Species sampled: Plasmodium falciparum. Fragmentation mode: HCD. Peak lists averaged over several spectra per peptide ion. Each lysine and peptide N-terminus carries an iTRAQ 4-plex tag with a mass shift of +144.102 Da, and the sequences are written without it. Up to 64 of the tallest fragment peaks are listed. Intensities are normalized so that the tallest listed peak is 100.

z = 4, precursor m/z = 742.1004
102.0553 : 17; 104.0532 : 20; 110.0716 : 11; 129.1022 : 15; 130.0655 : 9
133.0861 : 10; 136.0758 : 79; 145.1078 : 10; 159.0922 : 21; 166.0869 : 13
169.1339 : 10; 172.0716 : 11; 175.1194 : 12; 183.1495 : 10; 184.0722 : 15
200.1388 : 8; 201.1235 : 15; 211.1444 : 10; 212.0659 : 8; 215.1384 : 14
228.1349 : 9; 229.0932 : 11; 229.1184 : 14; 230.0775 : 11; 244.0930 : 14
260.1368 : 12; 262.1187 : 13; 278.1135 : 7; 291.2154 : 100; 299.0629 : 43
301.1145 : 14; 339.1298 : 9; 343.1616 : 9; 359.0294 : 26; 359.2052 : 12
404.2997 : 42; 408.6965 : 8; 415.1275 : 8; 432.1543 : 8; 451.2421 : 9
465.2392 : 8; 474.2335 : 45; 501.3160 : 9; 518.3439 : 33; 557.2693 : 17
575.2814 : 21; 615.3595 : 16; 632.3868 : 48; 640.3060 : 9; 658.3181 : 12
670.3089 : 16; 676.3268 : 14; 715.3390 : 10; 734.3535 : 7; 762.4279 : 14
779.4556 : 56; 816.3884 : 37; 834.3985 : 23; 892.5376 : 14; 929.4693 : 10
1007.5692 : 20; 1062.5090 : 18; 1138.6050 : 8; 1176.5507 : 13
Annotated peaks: {"102.0553": "imm(E)", "104.0532": "imm(M)", "136.0758": "imm(Y)", "145.1078": "tag ion", "172.0716": "internal GN", "200.1388": "internal NL-CO", "201.1235": "internal LD-CO", "215.1384": "internal TL", "228.1349": "internal NL", "229.0932": "internal NN", "229.1184": "internal LD", "230.0775": "internal DN", "244.0930": "internal NE", "260.1368": "b_1+", "262.1187": "internal FN", "278.1135": "internal NY", "291.2154": "y_1+", "301.1145": "internal GNE", "343.1616": "internal LDN", "359.2052": "b_2+", "404.2997": "y_2+", "432.1543": "internal MGNE", "474.2335": "b_3+", "501.3160": "y_3-NH3+", "518.3439": "y_3+", "557.2693": "b_4-H2O+", "575.2814": "b_4+", "615.3595": "y_4-NH3+", "632.3868": "y_4+", "658.3181": "b_5-H2O+", "676.3268": "b_5+", "715.3390": "b_6-H2O+", "762.4279": "y_5-NH3+", "779.4556": "y_5+", "816.3884": "b_7-H2O+", "834.3985": "b_7+", "892.5376": "y_6+", "929.4693": "b_8-H2O+", "1007.5692": "y_7+", "1062.5090": "b_9+", "1138.6050": "y_8+", "1176.5507": "b_10+"}
Top hit: DVDTTGTLDNYGMGNEMDIFNNLK
Confidence: firm
Modifications: only the fixed ones
Chemical formula: C120[13C]6H197N31[15N]2O45S2
Backbone bonds with an ion: 16 of 23
Taxon: Plasmodium falciparum
Stretches of unproven order: G6-T7, L8-D9, Y11-E16